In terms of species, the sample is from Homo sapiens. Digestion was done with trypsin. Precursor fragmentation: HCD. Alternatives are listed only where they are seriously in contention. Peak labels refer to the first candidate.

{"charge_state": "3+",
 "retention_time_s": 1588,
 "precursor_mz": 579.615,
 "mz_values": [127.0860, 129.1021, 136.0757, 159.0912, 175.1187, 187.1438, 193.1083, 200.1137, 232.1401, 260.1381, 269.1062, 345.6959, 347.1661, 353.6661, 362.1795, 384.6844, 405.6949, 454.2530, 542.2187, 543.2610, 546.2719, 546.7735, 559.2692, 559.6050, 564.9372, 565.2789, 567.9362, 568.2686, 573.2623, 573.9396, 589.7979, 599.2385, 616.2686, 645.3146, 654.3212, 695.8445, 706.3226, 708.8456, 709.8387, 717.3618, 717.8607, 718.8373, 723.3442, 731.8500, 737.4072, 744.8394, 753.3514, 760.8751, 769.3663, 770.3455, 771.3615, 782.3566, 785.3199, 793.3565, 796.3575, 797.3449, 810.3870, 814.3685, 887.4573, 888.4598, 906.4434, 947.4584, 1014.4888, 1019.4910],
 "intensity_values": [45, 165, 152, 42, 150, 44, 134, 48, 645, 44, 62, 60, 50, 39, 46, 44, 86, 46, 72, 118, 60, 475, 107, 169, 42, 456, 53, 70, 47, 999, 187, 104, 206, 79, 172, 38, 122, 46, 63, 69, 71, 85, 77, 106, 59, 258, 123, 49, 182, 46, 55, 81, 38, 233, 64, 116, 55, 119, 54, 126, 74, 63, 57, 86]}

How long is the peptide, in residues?
A total of 15 residues.

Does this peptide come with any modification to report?
Yes. Mods: carbamylation on the N-terminus.

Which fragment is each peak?
precursor-NH3^3 = 573.9396, y2 = 232.1401, b13-NH3^2 = 744.8394, y7-NH3 = 793.3565, b5 = 616.2686, y11^2 = 589.7979, y14^2 = 769.3663, y12^2 = 654.3212, Y immonium = 136.0757, y1 = 175.1187, b13^2 = 753.3514, y6-NH3 = 706.3226, b7 = 814.3685, y5-NH3 = 543.2610, b7-NH3 = 797.3449, b5-NH3 = 599.2385, y7^2 = 405.6949, y13^2 = 718.8373, y12-H2O^2 = 645.3146, y6 = 723.3442, y8-NH3 = 906.4434, b4-NH3 = 542.2187, b7-H2O = 796.3575, y13-H2O^2 = 709.8387, b9 = 1014.4888, y7 = 810.3870, y3 = 347.1661, b1 = 200.1137, y6^2 = 362.1795, y6-NH3^2 = 353.6661, b12^2 = 695.8445

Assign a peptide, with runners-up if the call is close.
- [Carbamyl]-RTEEGPTLSYGRDGR (high)

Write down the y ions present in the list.
y1, y2, y3, y6, y7, y11, y12, y13 and y14.

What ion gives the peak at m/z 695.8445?
The signal at m/z 695.8445 corresponds to b12^2, namely the first 12 residues (RTEEGPTLSYGR), charge 2+.

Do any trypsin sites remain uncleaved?
Cleavage did not occur after R1 and R12; the total is 2.

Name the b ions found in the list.
b1, b5, b7, b9, b12 and b13.